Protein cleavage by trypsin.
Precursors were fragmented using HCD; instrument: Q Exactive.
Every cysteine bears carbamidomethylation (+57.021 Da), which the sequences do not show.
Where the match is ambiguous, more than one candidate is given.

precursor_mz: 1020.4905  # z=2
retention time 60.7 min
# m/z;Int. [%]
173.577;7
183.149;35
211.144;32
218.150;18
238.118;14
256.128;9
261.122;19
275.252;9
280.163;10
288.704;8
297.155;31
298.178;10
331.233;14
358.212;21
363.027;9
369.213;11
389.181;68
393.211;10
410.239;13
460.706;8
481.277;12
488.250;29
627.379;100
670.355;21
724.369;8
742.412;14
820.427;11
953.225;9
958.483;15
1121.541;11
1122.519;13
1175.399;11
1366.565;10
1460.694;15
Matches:
- ASPLFAGM(+15.99)QYSEDPAQIAK (good, 90%)
Molecular formula: C90H138N22O30S
Mass error: -0.3 ppm
Cleavages seen: 8 of 18
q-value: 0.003
Peak assignments:
m/z 627.379: y6
m/z 297.155: PAQ internal
m/z 358.212: PLF internal
m/z 218.150: y2
m/z 1460.694: y14-CH4SO
m/z 958.483: y9
m/z 742.412: y7
m/z 331.233: y3
m/z 238.118: b3-H2O
m/z 410.239: PAQI internal
m/z 481.277: PAQIA internal
m/z 1121.541: y10
m/z 369.213: b4
m/z 298.178: SPL internal
m/z 280.163: SPL-H2O internal
m/z 256.128: b3